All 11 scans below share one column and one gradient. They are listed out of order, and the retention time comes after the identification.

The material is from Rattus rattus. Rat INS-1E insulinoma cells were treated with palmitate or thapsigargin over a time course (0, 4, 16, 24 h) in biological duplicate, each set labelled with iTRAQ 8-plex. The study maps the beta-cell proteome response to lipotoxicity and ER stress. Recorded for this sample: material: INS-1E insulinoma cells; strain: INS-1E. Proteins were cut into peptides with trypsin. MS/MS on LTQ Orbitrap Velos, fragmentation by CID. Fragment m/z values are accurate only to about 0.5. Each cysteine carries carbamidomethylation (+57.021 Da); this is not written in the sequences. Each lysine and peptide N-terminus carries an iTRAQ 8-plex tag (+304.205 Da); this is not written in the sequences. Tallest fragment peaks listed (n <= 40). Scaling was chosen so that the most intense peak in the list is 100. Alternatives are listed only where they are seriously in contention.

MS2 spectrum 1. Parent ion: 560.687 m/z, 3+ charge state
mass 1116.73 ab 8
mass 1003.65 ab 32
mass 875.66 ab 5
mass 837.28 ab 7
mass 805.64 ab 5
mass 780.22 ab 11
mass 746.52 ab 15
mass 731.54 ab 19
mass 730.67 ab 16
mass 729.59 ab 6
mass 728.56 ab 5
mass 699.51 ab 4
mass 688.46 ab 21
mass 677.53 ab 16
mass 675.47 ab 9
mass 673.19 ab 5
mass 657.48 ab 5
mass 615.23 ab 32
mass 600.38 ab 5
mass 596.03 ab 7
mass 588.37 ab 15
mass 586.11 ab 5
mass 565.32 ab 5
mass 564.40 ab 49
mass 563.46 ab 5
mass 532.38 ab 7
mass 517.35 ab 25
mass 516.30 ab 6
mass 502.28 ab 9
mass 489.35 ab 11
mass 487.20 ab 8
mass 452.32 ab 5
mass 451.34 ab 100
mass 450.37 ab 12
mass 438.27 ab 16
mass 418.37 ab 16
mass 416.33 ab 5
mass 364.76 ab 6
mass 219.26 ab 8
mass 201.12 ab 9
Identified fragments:
364.76 → b5-H2O²⁺
418.37 → b1
438.27 → b6²⁺
451.34 → y1
452.32 → y1 13C
489.35 → a2
502.28 → b7²⁺
517.35 → b2
564.40 → y2
565.32 → y2 13C
588.37 → b3
615.23 → b9²⁺
657.48 → b4-H2O
675.47 → b4
677.53 → y3
728.56 → b5-H2O
746.52 → b5
805.64 → y4
875.66 → b6
1003.65 → b7
1116.73 → b8
Suggested sequence: LVASAEQLLK, probability 99%
Eluted at 57.0 min

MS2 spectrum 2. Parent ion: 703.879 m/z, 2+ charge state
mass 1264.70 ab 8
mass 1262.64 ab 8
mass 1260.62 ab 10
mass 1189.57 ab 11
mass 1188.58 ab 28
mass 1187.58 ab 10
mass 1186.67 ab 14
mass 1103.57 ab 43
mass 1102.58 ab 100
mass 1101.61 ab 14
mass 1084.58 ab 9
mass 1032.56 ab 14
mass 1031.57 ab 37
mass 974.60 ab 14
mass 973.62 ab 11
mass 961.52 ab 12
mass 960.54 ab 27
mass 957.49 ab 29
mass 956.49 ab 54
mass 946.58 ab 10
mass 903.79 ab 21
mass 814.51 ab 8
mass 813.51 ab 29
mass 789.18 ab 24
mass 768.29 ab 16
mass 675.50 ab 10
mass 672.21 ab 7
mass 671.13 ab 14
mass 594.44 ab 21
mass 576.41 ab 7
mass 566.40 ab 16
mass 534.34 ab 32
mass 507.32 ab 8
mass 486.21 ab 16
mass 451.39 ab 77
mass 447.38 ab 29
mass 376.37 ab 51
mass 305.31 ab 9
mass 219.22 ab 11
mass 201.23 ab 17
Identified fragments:
376.37 → b1
447.38 → b2
451.39 → y1
507.32 → y6-H2O²⁺
566.40 → y2 or a3
576.41 → b3-H2O
594.44 → b3
813.51 → y4
814.51 → y4 13C
956.49 → b6
957.49 → b6 13C
960.54 → y5
961.52 → y5 13C
1031.57 → y6
1032.56 → y6 13C
Suggested sequence: AAFSCDK, probability 99%
Eluted at 26.2 min

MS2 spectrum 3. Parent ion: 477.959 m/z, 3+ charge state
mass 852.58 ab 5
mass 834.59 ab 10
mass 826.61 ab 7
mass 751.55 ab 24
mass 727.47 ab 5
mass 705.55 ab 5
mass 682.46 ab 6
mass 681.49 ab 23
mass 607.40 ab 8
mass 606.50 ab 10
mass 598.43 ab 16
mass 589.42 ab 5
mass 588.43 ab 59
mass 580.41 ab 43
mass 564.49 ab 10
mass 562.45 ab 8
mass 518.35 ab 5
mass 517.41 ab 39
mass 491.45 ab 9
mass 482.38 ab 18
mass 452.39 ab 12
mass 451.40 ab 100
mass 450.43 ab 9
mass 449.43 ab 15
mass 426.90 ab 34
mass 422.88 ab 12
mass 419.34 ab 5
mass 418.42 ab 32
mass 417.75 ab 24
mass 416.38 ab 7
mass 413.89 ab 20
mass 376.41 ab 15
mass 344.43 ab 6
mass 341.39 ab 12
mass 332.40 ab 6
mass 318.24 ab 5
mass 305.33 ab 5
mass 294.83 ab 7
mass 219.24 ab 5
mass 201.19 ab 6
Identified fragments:
341.39 → y3²⁺
376.41 → b4²⁺
413.89 → y4-H2O²⁺
417.75 → b5-H2O²⁺
418.42 → b1
419.34 → b1 13C
422.88 → y4²⁺
426.90 → b5²⁺
449.43 → y5-H2O²⁺
451.40 → y1
452.39 → y1 13C
482.38 → b6-H2O²⁺
491.45 → b6²⁺
517.41 → b2
518.35 → b2 13C
562.45 → y2-H2O
580.41 → y2
588.43 → b3
589.42 → b3 13C
681.49 → y3
682.46 → y3 13C
751.55 → b4
826.61 → y4-H2O
834.59 → b5-H2O
852.58 → b5
Suggested sequence: IVAYTEK, probability 99%
Eluted at 38.2 min

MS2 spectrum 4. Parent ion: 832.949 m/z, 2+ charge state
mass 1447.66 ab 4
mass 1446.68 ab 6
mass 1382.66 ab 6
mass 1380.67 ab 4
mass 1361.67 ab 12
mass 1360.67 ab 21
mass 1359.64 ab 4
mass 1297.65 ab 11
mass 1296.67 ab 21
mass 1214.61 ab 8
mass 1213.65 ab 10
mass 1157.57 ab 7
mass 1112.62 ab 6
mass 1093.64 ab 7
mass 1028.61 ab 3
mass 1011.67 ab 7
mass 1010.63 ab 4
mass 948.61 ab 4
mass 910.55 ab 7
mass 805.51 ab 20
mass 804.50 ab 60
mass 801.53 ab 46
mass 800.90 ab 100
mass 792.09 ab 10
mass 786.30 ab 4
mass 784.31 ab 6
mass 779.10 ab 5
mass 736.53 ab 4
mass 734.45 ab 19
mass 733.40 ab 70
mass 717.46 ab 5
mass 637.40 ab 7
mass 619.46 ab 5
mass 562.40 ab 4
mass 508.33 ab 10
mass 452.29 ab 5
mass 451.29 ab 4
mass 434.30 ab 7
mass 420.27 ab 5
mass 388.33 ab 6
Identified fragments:
434.30 → y1-NH3
451.29 → y1
452.29 → b1
508.33 → y2
619.46 → y3-H2O
637.40 → y3
736.53 → y4
910.55 → y6
1010.63 → b7-H2O
1011.67 → y7
1028.61 → b7
1112.62 → y8
1157.57 → b8
1213.65 → y9
1214.61 → b9
Suggested sequence: M[+15.9949]TTTSSVEGK, probability 99%
Eluted at 20.4 min

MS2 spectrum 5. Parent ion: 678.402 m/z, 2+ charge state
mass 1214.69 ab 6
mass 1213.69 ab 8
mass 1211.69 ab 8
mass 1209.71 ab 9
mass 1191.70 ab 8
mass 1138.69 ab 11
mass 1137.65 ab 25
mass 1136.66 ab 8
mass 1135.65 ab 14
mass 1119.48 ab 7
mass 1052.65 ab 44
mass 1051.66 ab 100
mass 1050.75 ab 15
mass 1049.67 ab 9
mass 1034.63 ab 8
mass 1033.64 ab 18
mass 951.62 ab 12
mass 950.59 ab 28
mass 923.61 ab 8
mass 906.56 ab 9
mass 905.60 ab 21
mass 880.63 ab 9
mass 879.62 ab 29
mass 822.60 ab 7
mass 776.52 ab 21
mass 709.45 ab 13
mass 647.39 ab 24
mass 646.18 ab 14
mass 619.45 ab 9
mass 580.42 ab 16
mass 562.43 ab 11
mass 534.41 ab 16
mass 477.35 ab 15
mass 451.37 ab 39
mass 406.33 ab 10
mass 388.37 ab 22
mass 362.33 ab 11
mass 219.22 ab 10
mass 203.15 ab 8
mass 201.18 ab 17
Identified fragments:
406.33 → b1
451.37 → y1
477.35 → b2
534.41 → b3
562.43 → y2-H2O
580.42 → y2
619.45 → a4
647.39 → b4
709.45 → y3
776.52 → b5
822.60 → y4
879.62 → y5
880.63 → y5 13C
905.60 → b6
906.56 → b6 13C
950.59 → y6
951.62 → y6 13C
Suggested sequence: TAGLEEK, probability 99%
Eluted at 25.1 min

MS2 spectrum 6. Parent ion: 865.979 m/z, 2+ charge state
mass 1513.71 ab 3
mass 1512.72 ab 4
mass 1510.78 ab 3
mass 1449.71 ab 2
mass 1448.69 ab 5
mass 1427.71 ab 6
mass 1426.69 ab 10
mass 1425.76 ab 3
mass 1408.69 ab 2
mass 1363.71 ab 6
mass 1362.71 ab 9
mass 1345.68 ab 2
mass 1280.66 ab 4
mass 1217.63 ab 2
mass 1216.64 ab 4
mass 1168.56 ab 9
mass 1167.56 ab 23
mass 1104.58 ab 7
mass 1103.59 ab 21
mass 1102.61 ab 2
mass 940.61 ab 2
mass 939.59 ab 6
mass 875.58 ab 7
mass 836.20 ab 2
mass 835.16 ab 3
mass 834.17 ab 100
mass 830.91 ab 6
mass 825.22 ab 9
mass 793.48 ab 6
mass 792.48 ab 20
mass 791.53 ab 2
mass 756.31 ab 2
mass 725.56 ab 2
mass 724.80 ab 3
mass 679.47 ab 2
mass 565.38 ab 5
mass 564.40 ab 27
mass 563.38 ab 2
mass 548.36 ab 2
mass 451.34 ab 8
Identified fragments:
451.34 → y1
548.36 → b2
564.40 → y2
565.38 → y2 13C
679.47 → y3
792.48 → y4
793.48 → y4 13C
1167.56 → b7
1168.56 → b7 13C
1280.66 → b8
Suggested sequence: SREDM[+15.9949]IDIK, probability 99%
Eluted at 26.6 min

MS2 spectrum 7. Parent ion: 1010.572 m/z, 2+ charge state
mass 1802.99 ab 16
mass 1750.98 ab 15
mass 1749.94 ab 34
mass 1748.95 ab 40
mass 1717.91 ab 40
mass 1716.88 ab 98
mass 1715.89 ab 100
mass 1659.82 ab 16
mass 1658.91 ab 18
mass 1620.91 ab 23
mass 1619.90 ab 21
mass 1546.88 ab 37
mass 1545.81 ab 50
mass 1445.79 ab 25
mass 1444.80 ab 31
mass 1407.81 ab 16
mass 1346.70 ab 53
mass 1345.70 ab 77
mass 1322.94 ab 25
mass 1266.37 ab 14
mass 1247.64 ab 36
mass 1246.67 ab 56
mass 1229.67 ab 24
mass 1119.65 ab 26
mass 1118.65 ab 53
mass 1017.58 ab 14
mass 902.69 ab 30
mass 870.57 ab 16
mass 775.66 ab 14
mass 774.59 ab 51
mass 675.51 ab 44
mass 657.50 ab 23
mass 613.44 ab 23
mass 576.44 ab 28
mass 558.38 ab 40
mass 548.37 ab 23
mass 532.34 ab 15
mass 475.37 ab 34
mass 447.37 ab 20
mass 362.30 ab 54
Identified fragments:
362.30 → b1
447.37 → a2
475.37 → b2
548.37 → a3
558.38 → b3-H2O
576.44 → b3
613.44 → y5
657.50 → b4-H2O
675.51 → b4
774.59 → b5
775.66 → b5 13C
870.57 → y7
902.69 → b6
1017.58 → y8
1118.65 → y9
1119.65 → y9 13C
1229.67 → y10-NH3
1246.67 → y10
1247.64 → y10 13C
1345.70 → y11
1346.70 → y11 13C
1407.81 → b10
1444.80 → y12
1445.79 → y12 13C
1545.81 → y13
1546.88 → y13 13C
1619.90 → b12
1620.91 → b12 13C
1658.91 → y14
1659.82 → y14 13C
1748.95 → b13
1749.94 → b13 13C
Suggested sequence: GLTVVQTFQELVEPR, probability 99%
Eluted at 65.1 min

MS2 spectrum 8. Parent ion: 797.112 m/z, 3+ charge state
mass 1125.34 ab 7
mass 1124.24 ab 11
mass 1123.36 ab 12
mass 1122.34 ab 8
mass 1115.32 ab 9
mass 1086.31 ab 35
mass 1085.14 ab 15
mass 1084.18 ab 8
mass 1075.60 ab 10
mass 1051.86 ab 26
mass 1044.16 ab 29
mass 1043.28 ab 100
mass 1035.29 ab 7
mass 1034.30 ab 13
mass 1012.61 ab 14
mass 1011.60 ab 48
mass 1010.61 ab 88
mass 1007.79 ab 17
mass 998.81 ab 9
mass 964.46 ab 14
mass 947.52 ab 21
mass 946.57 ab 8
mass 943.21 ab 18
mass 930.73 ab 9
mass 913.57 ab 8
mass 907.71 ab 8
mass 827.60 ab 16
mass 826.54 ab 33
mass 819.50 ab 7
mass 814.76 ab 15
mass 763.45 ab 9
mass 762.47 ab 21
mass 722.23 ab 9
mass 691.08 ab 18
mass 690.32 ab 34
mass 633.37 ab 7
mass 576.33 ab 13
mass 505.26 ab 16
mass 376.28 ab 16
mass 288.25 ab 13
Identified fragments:
288.25 → y2
376.28 → b1
505.26 → b2
576.33 → b3
633.37 → b4
690.32 → b8²⁺
722.23 → y10²⁺
762.47 → b5
763.45 → b5 13C
814.76 → y12²⁺
819.50 → b6
826.54 → y7
827.60 → y7 13C
907.71 → y14²⁺
913.57 → y8
930.73 → b13²⁺
943.21 → y15²⁺
947.52 → b7
998.81 → y16-H2O²⁺
1007.79 → y16²⁺
1010.61 → y9
1011.60 → y9 13C
1051.86 → b15²⁺
Suggested sequence: AEAGEGQKPSPAQLELR, probability 99%
Eluted at 35.3 min

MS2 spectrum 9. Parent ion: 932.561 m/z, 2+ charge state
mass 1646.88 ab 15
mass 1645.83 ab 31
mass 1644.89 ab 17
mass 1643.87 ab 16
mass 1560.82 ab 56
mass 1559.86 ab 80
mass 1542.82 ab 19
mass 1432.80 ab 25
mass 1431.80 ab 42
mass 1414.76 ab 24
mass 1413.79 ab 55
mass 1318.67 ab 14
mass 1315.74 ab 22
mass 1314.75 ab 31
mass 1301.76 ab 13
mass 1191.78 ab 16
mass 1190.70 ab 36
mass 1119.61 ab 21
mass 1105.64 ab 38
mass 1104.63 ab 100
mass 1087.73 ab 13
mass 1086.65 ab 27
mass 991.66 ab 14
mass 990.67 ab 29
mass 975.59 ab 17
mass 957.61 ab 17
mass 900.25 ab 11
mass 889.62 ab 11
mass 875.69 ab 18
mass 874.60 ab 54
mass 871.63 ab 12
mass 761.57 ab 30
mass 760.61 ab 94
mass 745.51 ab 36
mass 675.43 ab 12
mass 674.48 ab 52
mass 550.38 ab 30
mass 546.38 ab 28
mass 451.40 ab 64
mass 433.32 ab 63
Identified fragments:
433.32 → b1
451.40 → y1
546.38 → b2
550.38 → y2
674.48 → b3
675.43 → b3 13C
745.51 → b4
760.61 → y4
761.57 → y4 13C
871.63 → y5-H2O
874.60 → b5
875.69 → b5 13C
889.62 → y5
957.61 → b6-H2O
975.59 → b6
990.67 → y6
991.66 → y6 13C
1086.65 → b7-H2O
1087.73 → b7-H2O 13C
1104.63 → b7
1105.64 → b7 13C
1119.61 → y7
1190.70 → y8
1191.78 → y8 13C
1301.76 → y9-NH3
1314.75 → b9
1315.74 → b9 13C
1318.67 → y9
1413.79 → b10
1414.76 → b10 13C
1431.80 → y10
1432.80 → y10 13C
Suggested sequence: QLQAETEPIVK, probability 90%
Eluted at 37.4 min

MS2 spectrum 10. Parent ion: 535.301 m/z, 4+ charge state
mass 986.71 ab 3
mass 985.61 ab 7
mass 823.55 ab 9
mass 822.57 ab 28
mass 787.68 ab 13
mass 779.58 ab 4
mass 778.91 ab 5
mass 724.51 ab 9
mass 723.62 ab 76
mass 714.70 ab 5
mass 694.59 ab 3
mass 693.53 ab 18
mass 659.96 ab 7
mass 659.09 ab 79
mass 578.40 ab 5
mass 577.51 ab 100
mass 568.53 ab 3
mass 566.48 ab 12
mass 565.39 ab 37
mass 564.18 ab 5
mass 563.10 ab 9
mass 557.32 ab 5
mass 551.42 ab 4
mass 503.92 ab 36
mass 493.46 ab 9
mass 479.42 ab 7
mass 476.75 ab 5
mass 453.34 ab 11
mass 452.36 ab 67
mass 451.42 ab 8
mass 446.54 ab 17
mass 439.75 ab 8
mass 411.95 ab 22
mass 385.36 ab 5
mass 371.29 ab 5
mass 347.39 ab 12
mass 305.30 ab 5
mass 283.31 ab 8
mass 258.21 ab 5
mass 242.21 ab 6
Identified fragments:
347.39 → b3²⁺
411.95 → b4²⁺
446.54 → y5²⁺
452.36 → b1
453.34 → b1 13C
493.46 → b5²⁺
503.92 → y6²⁺
563.10 → y11³⁺
565.39 → b2
566.48 → b2 13C
568.53 → y7-H2O²⁺
577.51 → y7²⁺
659.09 → y8²⁺
693.53 → b3
694.59 → b3 13C
723.62 → y9²⁺
787.68 → y10²⁺
822.57 → b4
823.55 → b4 13C
985.61 → b5
986.71 → b5 13C
Suggested sequence: FLQEYFDGNLKR, probability 99%
Eluted at 52.7 min

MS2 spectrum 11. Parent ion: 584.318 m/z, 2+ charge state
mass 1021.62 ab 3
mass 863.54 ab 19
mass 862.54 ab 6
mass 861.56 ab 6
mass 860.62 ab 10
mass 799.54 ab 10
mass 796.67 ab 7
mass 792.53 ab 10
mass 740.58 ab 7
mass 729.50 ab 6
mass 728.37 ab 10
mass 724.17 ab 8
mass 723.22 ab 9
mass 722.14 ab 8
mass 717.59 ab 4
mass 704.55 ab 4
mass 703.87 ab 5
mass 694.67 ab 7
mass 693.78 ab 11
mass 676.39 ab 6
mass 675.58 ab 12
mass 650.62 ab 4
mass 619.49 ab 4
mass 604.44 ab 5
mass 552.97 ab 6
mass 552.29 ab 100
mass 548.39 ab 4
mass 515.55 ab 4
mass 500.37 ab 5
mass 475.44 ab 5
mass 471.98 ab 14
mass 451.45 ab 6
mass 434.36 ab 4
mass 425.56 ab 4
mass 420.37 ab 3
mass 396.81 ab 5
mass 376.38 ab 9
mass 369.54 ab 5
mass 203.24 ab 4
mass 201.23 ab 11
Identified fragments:
376.38 → b1
396.81 → y6²⁺
434.36 → y3-NH3
451.45 → y3
475.44 → b2
604.44 → b3
675.58 → y5-H2O
693.78 → y5
717.59 → b4
792.53 → y6
Suggested sequence: AVELM[+15.9949]ER, probability 98%
Eluted at 26.4 min